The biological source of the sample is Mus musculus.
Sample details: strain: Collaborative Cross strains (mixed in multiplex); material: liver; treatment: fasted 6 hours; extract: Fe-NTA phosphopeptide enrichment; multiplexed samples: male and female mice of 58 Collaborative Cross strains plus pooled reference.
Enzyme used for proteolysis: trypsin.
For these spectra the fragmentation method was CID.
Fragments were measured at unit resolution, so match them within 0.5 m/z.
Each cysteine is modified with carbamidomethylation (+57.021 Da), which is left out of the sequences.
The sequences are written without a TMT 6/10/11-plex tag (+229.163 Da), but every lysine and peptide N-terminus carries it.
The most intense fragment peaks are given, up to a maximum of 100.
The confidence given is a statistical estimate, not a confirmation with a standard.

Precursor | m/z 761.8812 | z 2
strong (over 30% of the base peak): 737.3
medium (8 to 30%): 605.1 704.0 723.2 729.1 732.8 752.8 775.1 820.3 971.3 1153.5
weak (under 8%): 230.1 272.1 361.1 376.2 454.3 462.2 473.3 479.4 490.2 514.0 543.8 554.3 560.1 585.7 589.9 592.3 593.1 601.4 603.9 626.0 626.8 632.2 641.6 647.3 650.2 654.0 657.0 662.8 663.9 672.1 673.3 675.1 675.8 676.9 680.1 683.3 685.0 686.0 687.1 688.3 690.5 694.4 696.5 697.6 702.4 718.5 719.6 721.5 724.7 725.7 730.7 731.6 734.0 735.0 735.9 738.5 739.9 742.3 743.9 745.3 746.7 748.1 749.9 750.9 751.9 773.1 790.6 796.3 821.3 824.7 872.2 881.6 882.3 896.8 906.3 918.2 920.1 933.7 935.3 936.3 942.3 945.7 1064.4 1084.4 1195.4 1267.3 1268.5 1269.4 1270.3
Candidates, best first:
1) MEDVAPVLS(+79.97)PR, 0.99
Modified residues: phosphorylation on S9
Molecular formula: C60[13C]4H109N15[15N]O22PS
Theoretical neutral mass: 1521.7465 Da
Precursor error: +0.9 ppm
Share of listed intensity explained: 29%
Taxon: Mus musculus
Order not fixed by the main ion series: M1-E2, P6-V7, P10-R11
Identified fragments:
y2	272.1
b2	490.2
b3	605.1
y6-H3PO4	650.2
b4	704.0
y6	748.1
prec-H2O 2+	752.8
b5	775.1
y8-H3PO4	820.3
y8-H3PO4 isotope	821.3
y8	918.2
y9-H3PO4	935.3
y9-H3PO4 isotope	936.3
b7	971.3
y10-H3PO4	1064.4
b8	1084.4
b9-H3PO4	1153.5